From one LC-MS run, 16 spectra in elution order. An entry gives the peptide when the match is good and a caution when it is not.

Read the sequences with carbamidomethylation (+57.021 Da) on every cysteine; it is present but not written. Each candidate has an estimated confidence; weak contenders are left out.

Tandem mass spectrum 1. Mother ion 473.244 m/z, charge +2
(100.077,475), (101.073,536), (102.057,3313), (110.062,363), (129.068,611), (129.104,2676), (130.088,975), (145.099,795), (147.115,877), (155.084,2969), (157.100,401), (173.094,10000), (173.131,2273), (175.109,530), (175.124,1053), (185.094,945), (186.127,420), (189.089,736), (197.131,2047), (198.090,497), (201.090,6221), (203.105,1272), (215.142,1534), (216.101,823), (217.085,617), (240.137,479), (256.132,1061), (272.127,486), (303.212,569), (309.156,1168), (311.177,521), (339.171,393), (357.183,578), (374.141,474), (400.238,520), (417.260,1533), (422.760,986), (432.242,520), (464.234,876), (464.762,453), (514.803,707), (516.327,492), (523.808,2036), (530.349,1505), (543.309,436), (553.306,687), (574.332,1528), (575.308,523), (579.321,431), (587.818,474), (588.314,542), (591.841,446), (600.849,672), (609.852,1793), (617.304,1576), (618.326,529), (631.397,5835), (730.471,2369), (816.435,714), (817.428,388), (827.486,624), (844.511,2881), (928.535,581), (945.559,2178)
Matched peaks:
* 101.073 = a1
* 102.057 = imm E
* 129.104 = y1-H2O
* 130.088 = y1-NH3
* 147.115 = y1
* 198.090 = b2-H2O
* 216.101 = b2
* 309.156 = y5^2
* 311.177 = b3-H2O
* 357.183 = y6-NH3^2
* 553.306 = y5-CH4SO
* 617.304 = y5
* 817.428 = y7
Best hit: QSIPEM[+15.9949]PK
Confidence in the match: high, 90%
Alternatives: none in contention

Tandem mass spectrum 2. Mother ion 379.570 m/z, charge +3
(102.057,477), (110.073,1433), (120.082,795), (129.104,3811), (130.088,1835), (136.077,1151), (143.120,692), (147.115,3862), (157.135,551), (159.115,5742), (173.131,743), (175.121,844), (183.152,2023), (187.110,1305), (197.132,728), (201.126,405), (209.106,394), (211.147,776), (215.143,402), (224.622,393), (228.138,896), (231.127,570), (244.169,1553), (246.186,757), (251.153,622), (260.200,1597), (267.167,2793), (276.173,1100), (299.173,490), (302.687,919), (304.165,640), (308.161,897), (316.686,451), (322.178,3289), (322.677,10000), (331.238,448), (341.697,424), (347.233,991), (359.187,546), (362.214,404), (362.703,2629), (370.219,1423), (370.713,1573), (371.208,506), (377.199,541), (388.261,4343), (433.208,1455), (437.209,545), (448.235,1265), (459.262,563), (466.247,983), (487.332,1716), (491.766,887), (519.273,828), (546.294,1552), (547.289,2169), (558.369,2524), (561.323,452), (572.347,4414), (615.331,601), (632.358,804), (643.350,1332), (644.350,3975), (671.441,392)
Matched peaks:
* 102.057 = a1
* 110.073 = imm H
* 129.104 = y1-H2O
* 130.088 = y1-NH3
* 147.115 = y1
* 224.622 = b4-H2O^2
* 228.138 = int. AVG
* 244.169 = y5^2
* 260.200 = y2
* 299.173 = int. AVGA
* 316.686 = b6-H2O^2
* 331.238 = y3
* 377.199 = b3-H2O
* 388.261 = y4
* 448.235 = b4-H2O
* 466.247 = b4
* 487.332 = y5
* 558.369 = y6
* 561.323 = b5-H2O
* 632.358 = b6-H2O
Best hit: EKHAIAVGALK
Confidence in the match: very high, 99%
Alternatives: none in contention

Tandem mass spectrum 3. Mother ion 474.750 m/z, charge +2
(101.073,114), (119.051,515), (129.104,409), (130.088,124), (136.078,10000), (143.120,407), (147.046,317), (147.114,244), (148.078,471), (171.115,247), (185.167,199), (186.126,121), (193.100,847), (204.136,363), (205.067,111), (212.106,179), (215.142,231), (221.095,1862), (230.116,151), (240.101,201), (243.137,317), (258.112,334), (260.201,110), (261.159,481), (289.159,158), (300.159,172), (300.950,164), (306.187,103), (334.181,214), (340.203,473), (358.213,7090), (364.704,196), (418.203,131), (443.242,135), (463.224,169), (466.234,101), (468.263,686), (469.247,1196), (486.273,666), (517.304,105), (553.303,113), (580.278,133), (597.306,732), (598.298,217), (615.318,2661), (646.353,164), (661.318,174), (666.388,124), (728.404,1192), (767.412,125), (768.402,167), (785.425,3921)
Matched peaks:
* 101.073 = imm Q
* 129.104 = y1-H2O
* 130.088 = y1-NH3
* 136.078 = imm Y
* 143.120 = int. GI-CO
* 147.114 = y1
* 171.115 = int. GI
* 186.126 = y2-H2O
* 193.100 = a2
* 204.136 = y2
* 212.106 = int. PGG
* 215.142 = int. IE-CO
* 221.095 = b2
* 230.116 = int. EQ-CO
* 240.101 = int. EQ-H2O
* 243.137 = int. IE
* 258.112 = int. EQ
* 261.159 = y3
* 300.159 = int. GIE
* 306.187 = a3
* 334.181 = b3
* 340.203 = y4-H2O
* 358.213 = y4
* 364.704 = y7^2
* 463.224 = b4
* 466.234 = prec-NH3^2
* 469.247 = y5-NH3
* 486.273 = y5
* 597.306 = y6-H2O
* 615.318 = y6
* 728.404 = y7
* 767.412 = y8-H2O
* 768.402 = y8-NH3
* 785.425 = y8
Best hit: YGIEQPGGK
Confidence in the match: very high, 99%
Alternatives: none in contention

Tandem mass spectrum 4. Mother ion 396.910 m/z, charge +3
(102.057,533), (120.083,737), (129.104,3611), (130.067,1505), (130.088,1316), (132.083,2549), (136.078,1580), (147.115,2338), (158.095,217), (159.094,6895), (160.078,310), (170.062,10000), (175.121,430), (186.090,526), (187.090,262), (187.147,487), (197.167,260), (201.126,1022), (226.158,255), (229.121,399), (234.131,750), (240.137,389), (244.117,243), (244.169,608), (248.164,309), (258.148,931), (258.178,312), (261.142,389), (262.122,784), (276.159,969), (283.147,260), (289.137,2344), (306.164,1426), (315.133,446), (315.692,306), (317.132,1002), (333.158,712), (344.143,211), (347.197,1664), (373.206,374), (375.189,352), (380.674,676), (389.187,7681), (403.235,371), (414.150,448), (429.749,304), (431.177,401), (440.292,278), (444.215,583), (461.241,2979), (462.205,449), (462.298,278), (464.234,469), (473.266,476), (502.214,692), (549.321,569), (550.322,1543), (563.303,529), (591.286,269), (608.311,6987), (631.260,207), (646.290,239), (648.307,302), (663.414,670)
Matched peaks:
* 129.104 = y1-H2O
* 130.088 = y1-NH3
* 136.078 = imm Y
* 147.115 = y1
* 226.158 = b2
* 244.169 = y2
* 440.292 = b4
Best hit: KPTIYQTIPK
Confidence in the match: high, 90%
Alternatives: none in contention

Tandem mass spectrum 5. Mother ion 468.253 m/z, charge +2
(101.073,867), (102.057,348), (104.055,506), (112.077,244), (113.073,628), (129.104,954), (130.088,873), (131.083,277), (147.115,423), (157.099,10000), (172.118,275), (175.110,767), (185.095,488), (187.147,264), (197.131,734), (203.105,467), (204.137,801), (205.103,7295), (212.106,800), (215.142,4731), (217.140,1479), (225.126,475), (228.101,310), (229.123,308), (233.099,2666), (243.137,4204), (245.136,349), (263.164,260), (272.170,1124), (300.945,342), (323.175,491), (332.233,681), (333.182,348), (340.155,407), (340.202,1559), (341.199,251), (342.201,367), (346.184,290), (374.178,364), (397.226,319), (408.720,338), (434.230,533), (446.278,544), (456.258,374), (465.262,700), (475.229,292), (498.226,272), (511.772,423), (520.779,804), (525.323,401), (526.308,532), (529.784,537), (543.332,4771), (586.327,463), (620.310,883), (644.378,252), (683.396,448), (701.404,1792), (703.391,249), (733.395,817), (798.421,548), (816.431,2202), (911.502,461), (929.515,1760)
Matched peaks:
* 102.057 = imm E
* 129.104 = y1-H2O
* 130.088 = y1-NH3
* 147.115 = y1
* 175.110 = a2
* 185.095 = b2-H2O
* 203.105 = b2
* 333.182 = y3
* 408.720 = y7-H2O^2
* 434.230 = y4
* 620.310 = y5
* 733.395 = y6
* 816.431 = y7-H2O
Best hit: TTIWTGEK
Confidence in the match: high, 90%
Alternatives: none in contention
Probably mixed in: TMIELDGTPNKGK (3+), giving y2 204.137, b2 233.099, y3 332.233, b3 346.184, y4 446.278, b4 475.229, y5 543.332, y6 644.378, y7 701.404, y9 929.515

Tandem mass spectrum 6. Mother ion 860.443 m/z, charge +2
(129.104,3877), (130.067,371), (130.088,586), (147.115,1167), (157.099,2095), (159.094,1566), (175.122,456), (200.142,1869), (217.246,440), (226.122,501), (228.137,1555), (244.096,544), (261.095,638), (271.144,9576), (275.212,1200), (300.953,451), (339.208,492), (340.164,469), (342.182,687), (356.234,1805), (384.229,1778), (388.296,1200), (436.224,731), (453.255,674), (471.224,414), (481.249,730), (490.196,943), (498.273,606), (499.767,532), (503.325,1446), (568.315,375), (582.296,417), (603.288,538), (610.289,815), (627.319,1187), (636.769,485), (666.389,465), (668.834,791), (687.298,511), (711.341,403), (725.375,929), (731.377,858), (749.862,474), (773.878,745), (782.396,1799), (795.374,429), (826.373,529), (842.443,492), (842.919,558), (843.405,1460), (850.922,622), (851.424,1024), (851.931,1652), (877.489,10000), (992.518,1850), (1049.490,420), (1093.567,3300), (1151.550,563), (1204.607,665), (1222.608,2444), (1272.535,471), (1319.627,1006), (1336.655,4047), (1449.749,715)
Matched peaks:
* 129.104 = a2
* 130.088 = y1-NH3
* 147.115 = y1
* 157.099 = b2
* 200.142 = int. NL-CO
* 228.137 = int. NL
* 244.096 = int. NE
* 271.144 = b3
* 275.212 = y2
* 342.182 = int. NLN
* 356.234 = a4
* 384.229 = b4
* 388.296 = y3
* 471.224 = int. NLNE
* 481.249 = b5-NH3
* 490.196 = int. DPNY
* 498.273 = b5
* 503.325 = y4
* 603.288 = int. PNYDL
* 610.289 = b6-NH3
* 627.319 = b6
* 666.389 = y5
* 668.834 = y11^2
* 711.341 = b7-NH3
* 725.375 = y12^2
* 731.377 = int. PNYDLK
* 773.878 = y13-NH3^2
* 782.396 = y13^2
* 826.373 = b8-NH3
* 851.931 = prec-NH3^2
* 877.489 = y7
* 992.518 = y8
* 1093.567 = y9
* 1204.607 = y10-H2O
* 1222.608 = y10
* 1319.627 = y11-NH3
* 1336.655 = y11
* 1449.749 = y12
Best hit: GVNLNETDPNYDLKK
Confidence in the match: very high, 99%
Alternatives: none in contention

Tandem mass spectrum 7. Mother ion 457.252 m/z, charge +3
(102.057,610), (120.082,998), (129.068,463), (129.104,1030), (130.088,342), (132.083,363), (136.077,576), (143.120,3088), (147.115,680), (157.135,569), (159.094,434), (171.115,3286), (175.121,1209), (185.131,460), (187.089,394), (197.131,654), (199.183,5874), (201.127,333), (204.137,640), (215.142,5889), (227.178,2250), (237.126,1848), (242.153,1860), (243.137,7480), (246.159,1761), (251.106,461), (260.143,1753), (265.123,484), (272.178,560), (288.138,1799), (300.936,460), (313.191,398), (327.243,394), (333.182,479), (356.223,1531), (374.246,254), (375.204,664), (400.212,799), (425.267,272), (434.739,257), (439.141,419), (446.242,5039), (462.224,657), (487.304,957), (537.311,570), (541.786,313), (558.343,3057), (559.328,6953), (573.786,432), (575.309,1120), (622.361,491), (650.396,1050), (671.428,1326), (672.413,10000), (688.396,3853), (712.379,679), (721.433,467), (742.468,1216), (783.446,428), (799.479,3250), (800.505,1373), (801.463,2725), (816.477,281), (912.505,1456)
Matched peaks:
* 102.057 = imm E
* 143.120 = a2
* 159.094 = imm W
* 171.115 = b2
* 175.121 = y1
* 400.212 = y7^2
* 425.267 = y3
* 712.379 = y6
* 912.505 = y8
Best hit: AVTWISGTEHIR
Confidence in the match: high, 90%
Alternatives: none in contention
Probably mixed in: LEIIAEAR (2+), giving b2 243.137, y2 246.159, b3 356.223, y3 375.204, y4 446.242, y5 559.328, y6 672.413

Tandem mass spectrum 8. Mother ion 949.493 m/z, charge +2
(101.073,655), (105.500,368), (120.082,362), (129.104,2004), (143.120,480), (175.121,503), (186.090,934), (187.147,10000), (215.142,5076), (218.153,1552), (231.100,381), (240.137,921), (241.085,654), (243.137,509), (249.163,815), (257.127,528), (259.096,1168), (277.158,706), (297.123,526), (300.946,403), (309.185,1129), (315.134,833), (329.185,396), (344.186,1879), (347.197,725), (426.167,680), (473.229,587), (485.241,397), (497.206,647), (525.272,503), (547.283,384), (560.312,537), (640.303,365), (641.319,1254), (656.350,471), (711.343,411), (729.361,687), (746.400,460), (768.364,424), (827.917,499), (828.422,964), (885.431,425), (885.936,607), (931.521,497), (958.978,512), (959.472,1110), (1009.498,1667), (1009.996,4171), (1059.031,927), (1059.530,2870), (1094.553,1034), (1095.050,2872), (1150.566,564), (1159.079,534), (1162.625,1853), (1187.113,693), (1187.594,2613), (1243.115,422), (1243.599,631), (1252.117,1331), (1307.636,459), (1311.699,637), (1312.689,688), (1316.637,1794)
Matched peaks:
* 175.121 = y1
* 249.163 = a2
* 277.158 = b2
* 768.364 = y6
* 1162.625 = y10
Best hit: YIESDKPLAISEYVDR
Confidence in the match: high, 90%
Alternatives: none in contention

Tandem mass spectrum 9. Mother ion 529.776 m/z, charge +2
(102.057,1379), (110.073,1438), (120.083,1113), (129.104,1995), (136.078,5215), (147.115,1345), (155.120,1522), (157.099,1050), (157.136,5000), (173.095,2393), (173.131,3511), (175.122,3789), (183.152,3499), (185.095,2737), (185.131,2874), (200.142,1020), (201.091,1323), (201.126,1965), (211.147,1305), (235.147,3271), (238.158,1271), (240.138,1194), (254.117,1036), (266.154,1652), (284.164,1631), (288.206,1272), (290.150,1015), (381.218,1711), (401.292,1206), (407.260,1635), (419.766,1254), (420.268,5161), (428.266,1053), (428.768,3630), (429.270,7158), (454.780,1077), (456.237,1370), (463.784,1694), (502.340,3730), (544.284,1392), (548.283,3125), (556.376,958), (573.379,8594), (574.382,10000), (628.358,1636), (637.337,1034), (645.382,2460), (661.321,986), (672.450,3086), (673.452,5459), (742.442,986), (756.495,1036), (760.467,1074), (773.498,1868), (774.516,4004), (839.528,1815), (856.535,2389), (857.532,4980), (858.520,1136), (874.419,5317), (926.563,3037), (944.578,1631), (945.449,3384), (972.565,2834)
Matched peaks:
* 120.083 = imm F
* 129.104 = y1-H2O
* 136.078 = imm Y
* 147.115 = y1
* 157.136 = a2
* 185.131 = b2
* 381.218 = y3
* 544.284 = y4
* 874.419 = y7
Best hit: LAGSWYSFK
Confidence in the match: very high, 99%
Alternatives: none in contention

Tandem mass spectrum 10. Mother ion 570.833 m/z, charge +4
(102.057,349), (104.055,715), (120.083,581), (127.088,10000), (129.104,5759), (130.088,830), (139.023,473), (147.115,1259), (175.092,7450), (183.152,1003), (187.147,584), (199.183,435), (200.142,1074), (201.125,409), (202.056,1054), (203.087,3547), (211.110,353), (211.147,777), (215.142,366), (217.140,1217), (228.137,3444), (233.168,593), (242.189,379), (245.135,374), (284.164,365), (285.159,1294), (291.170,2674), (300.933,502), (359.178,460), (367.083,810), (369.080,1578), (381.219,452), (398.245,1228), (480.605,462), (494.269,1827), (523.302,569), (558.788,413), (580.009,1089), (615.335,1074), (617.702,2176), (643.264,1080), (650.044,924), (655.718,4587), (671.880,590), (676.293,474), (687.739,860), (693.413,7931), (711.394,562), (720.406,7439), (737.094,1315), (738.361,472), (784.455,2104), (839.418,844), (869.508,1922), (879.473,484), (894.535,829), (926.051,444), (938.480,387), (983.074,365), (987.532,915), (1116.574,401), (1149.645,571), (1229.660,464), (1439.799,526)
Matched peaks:
* 102.057 = imm E
* 104.055 = imm M
* 129.104 = y1-H2O
* 130.088 = y1-NH3
* 147.115 = y1
* 175.092 = a2
* 183.152 = int. PI-CO
* 200.142 = int. IN-CO
* 203.087 = b2
* 211.147 = int. PI
* 217.140 = int. MI-CO
* 228.137 = int. IN
* 242.189 = int. IK
* 245.135 = int. MI
* 285.159 = int. NLG
* 291.170 = y3
* 359.178 = int. MIN
* 398.245 = int. INLG
* 480.605 = y14^3
* 494.269 = y10^2
* 523.302 = y15^3
* 558.788 = y11^2
* 580.009 = y17^3
* 615.335 = y12^2
* 617.702 = y18^3
* 655.718 = y19^3
* 671.880 = y13^2
* 693.413 = y20^3
* 711.394 = y14-H2O^2
* 720.406 = y14^2
* 737.094 = y21^3
* 784.455 = y15^2
* 869.508 = y17^2
* 926.051 = y18^2
* 983.074 = y19^2
* 987.532 = y10
* 1116.574 = y11
* 1229.660 = y12
* 1439.799 = y14
Best hit: AMINLGIKPIIEPIRGGTDGSK
Confidence in the match: very high, 99%
Alternatives: none in contention

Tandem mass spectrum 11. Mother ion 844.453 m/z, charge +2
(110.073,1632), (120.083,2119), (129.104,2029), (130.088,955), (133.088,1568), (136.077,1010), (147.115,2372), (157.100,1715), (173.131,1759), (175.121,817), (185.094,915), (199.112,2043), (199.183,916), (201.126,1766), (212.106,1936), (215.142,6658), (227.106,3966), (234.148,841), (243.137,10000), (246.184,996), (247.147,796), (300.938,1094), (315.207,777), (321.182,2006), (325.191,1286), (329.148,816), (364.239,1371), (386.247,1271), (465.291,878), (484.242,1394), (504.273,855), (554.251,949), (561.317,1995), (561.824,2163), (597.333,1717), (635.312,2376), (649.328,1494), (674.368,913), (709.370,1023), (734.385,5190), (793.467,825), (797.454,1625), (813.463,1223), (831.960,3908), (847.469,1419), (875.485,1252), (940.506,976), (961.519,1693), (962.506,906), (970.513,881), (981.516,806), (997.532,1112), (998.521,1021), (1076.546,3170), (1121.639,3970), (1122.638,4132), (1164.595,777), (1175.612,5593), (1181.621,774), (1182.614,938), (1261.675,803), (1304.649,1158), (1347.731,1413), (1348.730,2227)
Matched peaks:
* 110.073 = imm H
* 120.083 = imm F
* 129.104 = y1-H2O
* 130.088 = y1-NH3
* 147.115 = y1
* 173.131 = a2
* 201.126 = b2
* 649.328 = y5
* 970.513 = y8
Best hit: TVEQFLALHPEFEK
Confidence in the match: high, 90%
Alternatives: none in contention

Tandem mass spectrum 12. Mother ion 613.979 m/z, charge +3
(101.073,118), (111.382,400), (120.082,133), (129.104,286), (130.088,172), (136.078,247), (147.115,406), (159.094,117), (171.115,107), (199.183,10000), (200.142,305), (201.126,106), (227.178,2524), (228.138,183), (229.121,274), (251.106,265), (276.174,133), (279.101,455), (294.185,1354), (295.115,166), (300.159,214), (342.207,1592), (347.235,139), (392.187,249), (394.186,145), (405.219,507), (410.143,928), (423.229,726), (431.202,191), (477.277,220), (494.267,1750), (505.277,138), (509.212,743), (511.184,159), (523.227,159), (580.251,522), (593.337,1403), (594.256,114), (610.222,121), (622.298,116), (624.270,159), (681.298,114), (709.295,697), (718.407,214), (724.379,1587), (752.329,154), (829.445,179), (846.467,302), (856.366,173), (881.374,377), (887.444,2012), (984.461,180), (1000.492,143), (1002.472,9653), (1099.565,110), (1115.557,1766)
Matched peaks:
* 101.073 = imm Q
* 129.104 = y1-H2O
* 130.088 = y1-NH3
* 147.115 = y1
* 347.235 = y3
* 511.184 = b4
* 624.270 = b5
* 718.407 = y6
* 752.329 = b6
* 829.445 = y7-NH3
* 846.467 = y7
* 881.374 = b7
Best hit: DEHELQEIQEEISLK
Confidence in the match: high, 90%
Alternatives: none in contention
Probably mixed in: IIDYMVAEFK (2+), giving b2 227.178, y2 294.185, b3 342.207, y3 423.229, y4 494.267, y5 593.337, y6 724.379, y7 887.444, y8 1002.472, y9 1115.557

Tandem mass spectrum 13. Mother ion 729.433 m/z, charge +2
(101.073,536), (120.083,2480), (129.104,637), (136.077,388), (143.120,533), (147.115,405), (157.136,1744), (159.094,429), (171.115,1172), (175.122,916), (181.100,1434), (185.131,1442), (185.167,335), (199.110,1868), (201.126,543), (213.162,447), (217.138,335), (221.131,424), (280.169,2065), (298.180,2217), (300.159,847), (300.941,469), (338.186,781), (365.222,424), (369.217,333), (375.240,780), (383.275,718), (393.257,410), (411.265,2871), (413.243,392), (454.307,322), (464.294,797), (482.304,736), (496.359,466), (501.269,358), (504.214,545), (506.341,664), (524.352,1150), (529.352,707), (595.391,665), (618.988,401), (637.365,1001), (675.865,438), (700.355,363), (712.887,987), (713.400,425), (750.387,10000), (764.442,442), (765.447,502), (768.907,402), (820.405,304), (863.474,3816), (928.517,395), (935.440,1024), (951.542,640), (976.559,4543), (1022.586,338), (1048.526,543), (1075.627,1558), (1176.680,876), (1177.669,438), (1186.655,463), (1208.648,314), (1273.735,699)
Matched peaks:
* 136.077 = imm Y
* 157.136 = a2
* 171.115 = int. PT-CO
* 175.122 = y1
* 181.100 = int. PT-H2O
* 185.131 = b2
* 185.167 = int. VL-CO
* 199.110 = int. PT
* 201.126 = int. TV
* 213.162 = int. VL
* 280.169 = int. PTV-H2O
* 298.180 = int. PTV
* 365.222 = b4-H2O
* 369.217 = int. APTV
* 375.240 = y3
* 411.265 = int. PTVL
* 454.307 = a5
* 464.294 = b5-H2O
* 482.304 = b5
* 524.352 = int. PTVLL
* 595.391 = b6
* 637.365 = y11^2
* 750.387 = y6
* 863.474 = y7
* 976.559 = y8
* 1075.627 = y9
* 1176.680 = y10
* 1273.735 = y11
Best hit: IAPTVLLPYDTVR
Confidence in the match: very high, 99%
Alternatives: none in contention

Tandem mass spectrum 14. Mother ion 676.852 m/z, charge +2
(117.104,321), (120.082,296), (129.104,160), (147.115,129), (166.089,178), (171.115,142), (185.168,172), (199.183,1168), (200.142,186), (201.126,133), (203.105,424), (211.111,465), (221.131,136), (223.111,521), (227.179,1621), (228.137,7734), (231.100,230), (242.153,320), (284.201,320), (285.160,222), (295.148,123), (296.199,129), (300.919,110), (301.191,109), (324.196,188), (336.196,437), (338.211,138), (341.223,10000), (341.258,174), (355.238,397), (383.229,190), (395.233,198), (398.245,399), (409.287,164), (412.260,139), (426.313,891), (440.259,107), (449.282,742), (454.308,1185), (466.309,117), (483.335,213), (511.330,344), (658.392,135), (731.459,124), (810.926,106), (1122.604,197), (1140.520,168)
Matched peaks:
* 120.082 = imm F
* 147.115 = y1
* 203.105 = a2
* 231.100 = b2
* 731.459 = y6
* 1122.604 = y9
Best hit: TEDEFVQLLMK
Confidence in the match: low, 55%
Alternatives: none in contention

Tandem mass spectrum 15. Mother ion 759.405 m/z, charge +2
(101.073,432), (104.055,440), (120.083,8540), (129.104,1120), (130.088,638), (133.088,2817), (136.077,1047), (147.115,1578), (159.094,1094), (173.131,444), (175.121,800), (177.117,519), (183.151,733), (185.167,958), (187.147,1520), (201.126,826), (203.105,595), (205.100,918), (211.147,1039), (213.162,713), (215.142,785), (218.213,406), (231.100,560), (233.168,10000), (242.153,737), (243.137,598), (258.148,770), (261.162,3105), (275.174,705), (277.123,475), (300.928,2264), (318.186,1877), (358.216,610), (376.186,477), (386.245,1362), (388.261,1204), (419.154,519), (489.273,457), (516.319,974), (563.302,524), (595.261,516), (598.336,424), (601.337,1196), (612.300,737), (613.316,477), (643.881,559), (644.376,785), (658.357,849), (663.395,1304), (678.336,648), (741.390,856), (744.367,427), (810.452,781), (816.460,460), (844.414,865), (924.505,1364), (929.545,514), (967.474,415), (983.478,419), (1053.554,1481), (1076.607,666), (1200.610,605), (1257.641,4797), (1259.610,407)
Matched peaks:
* 101.073 = imm Q
* 120.083 = imm F
* 129.104 = y1-H2O
* 130.088 = y1-NH3
* 147.115 = y1
* 205.100 = int. GF
* 233.168 = a2
* 242.153 = int. QL
* 258.148 = y2-NH3
* 261.162 = b2
* 275.174 = y2
* 277.123 = int. FE
* 318.186 = b3
* 388.261 = y3
* 516.319 = y4
* 663.395 = y5
* 810.452 = y6
* 924.505 = y7
* 1053.554 = y8
* 1200.610 = y9
* 1257.641 = y10
Best hit: FIGFENFFQLQK
Confidence in the match: very high, 99%
Alternatives: none in contention

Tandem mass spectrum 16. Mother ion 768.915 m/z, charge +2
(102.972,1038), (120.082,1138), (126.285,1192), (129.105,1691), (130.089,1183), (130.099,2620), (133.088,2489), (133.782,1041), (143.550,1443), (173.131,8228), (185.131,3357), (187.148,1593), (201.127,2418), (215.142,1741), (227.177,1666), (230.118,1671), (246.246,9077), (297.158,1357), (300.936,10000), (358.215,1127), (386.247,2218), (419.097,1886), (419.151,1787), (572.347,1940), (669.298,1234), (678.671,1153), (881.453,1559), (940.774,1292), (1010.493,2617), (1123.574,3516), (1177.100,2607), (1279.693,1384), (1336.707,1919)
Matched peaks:
* 120.082 = imm F
* 129.105 = y1-H2O
* 130.089 = y1-NH3
* 173.131 = a2
* 201.127 = b2
* 297.158 = b4-H2O
* 669.298 = y5
* 881.453 = y7
* 1010.493 = y8
* 1123.574 = y9
* 1279.693 = y11
* 1336.707 = y12
Best hit: SIGGVLELVDFMEK
Confidence in the match: high, 90%
Alternatives: none in contention

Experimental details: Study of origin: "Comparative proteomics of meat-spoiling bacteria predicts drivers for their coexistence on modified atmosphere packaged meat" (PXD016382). The sample: material: bacterial cells; medium: meat simulation medium; time: exponential growth phase. Protein digestion was performed with trypsin. The mass spectrometer used was Q Exactive HF-X, with HCD as the fragmentation method.